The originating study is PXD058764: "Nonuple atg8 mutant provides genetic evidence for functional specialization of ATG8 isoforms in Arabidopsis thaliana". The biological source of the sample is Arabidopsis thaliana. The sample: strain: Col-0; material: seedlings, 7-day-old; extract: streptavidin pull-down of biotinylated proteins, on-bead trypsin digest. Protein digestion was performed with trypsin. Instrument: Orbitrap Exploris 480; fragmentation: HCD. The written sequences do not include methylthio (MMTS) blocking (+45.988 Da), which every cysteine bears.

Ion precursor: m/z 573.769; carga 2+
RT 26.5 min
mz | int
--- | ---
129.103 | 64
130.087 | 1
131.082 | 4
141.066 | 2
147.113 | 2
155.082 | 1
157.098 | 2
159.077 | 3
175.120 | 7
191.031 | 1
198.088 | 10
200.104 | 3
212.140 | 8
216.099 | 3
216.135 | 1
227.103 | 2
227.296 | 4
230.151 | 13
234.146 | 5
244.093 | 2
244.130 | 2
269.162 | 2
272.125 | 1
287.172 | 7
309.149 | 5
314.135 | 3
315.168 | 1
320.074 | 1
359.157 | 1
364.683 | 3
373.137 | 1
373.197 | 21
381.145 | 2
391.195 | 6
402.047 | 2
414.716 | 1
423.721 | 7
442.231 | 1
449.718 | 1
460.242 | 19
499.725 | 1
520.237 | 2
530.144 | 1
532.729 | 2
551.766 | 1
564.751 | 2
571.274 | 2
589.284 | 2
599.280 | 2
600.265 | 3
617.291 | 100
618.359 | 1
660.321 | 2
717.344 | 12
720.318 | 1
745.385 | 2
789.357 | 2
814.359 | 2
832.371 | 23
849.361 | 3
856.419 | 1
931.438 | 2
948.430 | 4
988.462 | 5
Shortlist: {"ASGVDGAEPESK": "firm"}
Chemical formula: C46H75N13O21
Theoretical neutral mass: 1145.5200 Da
Backbone bonds with an ion: 9 of 11
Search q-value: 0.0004
Source protein: Large ribosomal subunit protein cL37 (PSRP5, Q9LER7)
Species: Arabidopsis thaliana
Specificity: one end was not made by the enzyme
Order taken from the database: A1-S2, P9-E10
Fragment assignments: 147.113 (y1), 234.146 (y2), 460.242 (y4), 589.284 (y5), 660.321 (y6), 717.344 (y7), 832.371 (y8), 931.438 (y9), 988.462 (y10), 159.077 (b2), 216.099 (b3), 315.168 (b4), 129.103 (y1-18), 130.087 (y1-17), 216.135 (y2-18), 442.231 (y4-18), 571.274 (y5-18), 814.359 (y8-18), 141.066 (b2-18), 198.088 (b3-18), 131.082 (a2), 287.172 (a4), 244.093 (internal DGA), 244.130 (internal SGV), 272.125 (internal GVD), 314.135 (internal PES), 359.157 (internal SGVD), 373.137 (internal DGAE)